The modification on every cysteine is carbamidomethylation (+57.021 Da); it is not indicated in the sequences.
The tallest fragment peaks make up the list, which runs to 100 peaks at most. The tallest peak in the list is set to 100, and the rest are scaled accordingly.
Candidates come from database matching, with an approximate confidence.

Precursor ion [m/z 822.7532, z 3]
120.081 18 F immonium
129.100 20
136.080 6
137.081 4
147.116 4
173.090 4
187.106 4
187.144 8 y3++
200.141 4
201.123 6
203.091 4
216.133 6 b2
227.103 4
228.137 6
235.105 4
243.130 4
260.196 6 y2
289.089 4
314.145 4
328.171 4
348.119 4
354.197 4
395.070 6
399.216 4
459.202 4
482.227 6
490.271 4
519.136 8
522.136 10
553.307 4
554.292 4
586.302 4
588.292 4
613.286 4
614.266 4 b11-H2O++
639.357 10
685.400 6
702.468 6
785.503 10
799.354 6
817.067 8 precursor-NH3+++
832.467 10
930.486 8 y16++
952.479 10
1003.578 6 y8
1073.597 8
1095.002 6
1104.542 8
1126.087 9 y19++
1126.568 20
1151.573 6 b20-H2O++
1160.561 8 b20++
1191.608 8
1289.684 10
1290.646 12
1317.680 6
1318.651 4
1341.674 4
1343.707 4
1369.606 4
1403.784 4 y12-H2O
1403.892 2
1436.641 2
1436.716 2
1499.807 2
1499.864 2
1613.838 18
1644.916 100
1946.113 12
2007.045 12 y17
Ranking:
* SKDEFSSTYLSAFPVRYDLLK - strong
Theoretical neutral mass: 2465.2478 Da; Error: -4.1 ppm; Bond coverage: 7 of 20; Precursor neutral mass: 2465.238 Da

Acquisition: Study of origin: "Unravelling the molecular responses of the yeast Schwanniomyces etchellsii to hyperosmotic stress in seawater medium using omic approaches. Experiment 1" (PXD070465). Cleavage enzyme: trypsin. Data were collected on TripleTOF 6600+.